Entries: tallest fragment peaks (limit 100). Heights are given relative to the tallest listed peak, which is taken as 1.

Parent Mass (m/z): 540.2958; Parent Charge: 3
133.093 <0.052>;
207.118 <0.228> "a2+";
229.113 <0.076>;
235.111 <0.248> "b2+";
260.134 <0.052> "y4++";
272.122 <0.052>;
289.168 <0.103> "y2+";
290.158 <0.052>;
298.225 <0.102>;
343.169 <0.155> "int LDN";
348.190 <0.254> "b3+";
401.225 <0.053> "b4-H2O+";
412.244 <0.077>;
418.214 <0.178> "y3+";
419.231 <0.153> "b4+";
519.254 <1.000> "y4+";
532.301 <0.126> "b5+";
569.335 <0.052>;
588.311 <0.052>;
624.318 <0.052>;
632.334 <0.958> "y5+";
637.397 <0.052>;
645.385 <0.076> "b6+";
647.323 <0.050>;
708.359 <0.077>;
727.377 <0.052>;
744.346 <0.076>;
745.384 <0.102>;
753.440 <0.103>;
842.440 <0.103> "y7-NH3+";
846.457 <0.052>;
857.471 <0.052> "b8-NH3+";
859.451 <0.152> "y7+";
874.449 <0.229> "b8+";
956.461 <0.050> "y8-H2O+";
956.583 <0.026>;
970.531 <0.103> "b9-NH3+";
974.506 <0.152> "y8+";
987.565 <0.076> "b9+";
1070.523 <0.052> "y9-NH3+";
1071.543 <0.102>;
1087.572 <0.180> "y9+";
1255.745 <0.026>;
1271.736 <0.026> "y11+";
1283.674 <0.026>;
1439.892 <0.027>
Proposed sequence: SFIAILDNLLTENR [confident]
Bond coverage: 11 of 13
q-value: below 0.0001
Measured neutral mass: 1617.866 Da
Order not shown by the fragments: S1-F2, N13-R14

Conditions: Proteins were cut into peptides with trypsin.